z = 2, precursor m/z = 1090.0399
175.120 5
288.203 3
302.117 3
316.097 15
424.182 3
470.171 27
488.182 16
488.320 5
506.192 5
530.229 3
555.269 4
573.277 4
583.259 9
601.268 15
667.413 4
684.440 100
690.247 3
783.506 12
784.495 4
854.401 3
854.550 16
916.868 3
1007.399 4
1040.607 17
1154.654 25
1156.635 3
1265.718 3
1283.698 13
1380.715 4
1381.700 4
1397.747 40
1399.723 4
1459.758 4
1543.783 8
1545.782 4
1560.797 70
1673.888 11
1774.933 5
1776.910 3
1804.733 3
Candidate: EGM(+15.99)ATIYNENGEAVPVTVLR
Match confidence: very high
Theoretical neutral mass: 2178.0627 Da
Intensity explained: 80%
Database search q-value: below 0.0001
From protein: Large ribosomal subunit protein uL3 (rplC, Q6MJ15)
Organism: Bdellovibrio bacteriovorus
Labelled peaks:
175.120 5 y1
288.203 3 y2
302.117 3 unassigned
316.097 15 b3-H2O
424.182 3 unassigned
470.171 27 unassigned
488.182 16 b5-H2O
488.320 5 y4
506.192 5 b5
530.229 3 unassigned
555.269 4 unassigned
573.277 4 unassigned
583.259 9 unassigned
601.268 15 b6-H2O
667.413 4 y6-NH3
684.440 100 y6
690.247 3 unassigned
783.506 12 y7
784.495 4 unassigned
854.401 3 unassigned
854.550 16 y8
916.868 3 unassigned
1007.399 4 unassigned
1040.607 17 y10
1154.654 25 y11
1156.635 3 unassigned
1265.718 3 unassigned
1283.698 13 y12
1380.715 4 y13-NH3
1381.700 4 unassigned
1397.747 40 y13
1399.723 4 unassigned
1459.758 4 unassigned
1543.783 8 y14-NH3
1545.782 4 unassigned
1560.797 70 y14
1673.888 11 y15
1774.933 5 y16
1776.910 3 unassigned
1804.733 3 unassigned

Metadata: Sample details: organism: Bdellovibrio bacteriovorus; material: cells; extract: whole cell extract; method: Q Exactive, HCD, 120 min gradient. Proteolysis was carried out with trypsin. Ions fragmented via HCD.